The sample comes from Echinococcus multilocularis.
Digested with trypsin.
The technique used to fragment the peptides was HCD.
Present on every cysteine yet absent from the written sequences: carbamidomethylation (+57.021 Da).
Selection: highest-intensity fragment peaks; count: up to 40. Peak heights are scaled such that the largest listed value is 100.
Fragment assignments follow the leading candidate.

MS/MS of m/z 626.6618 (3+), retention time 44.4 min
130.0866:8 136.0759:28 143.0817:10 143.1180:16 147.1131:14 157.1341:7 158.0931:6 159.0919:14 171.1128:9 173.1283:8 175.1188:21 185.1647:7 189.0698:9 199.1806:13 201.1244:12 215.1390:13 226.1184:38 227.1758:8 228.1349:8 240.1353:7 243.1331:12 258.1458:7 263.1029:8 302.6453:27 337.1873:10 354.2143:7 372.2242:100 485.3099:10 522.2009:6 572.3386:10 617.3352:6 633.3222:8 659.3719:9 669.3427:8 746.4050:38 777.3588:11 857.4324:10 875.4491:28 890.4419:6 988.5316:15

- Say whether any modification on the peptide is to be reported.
  No reportable modification.

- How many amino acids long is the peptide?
  18 residues in total.

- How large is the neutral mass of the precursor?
  Subtract 1.00728 from the m/z and multiply the result by 3: 1876.964 Da.

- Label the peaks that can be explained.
  y1-NH3	130.0866
b2	143.0817
y1	147.1131
int. SL-CO	173.1283
int. MG	189.0698
int. LL-CO	199.1806
int. SL	201.1244
int. IE-CO	215.1390
int. PQ	226.1184
int. LL	227.1758
int. IE	243.1331
y2-NH3	258.1458
int. FD	263.1029
y3-H2O	354.2143
y3	372.2242
y4	485.3099
y5	572.3386
y6	659.3719
y7	746.4050
b8	777.3588
y8-H2O	857.4324
y8	875.4491
b9	890.4419
y9	988.5316

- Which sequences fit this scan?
  AAMGAFDLLIESSSLPQK
Confidence: near certain
Alternative assignments: none in contention

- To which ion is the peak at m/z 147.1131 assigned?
  That peak, m/z 147.1131, is y1: the last residue (K), charge 1+.

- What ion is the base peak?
  The ion observed at m/z 372.2242 is y3. It represents the last 3 residues (PQK), charge 1+.

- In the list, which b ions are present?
  b2, b8 and b9.

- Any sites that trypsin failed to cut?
  No missed sites.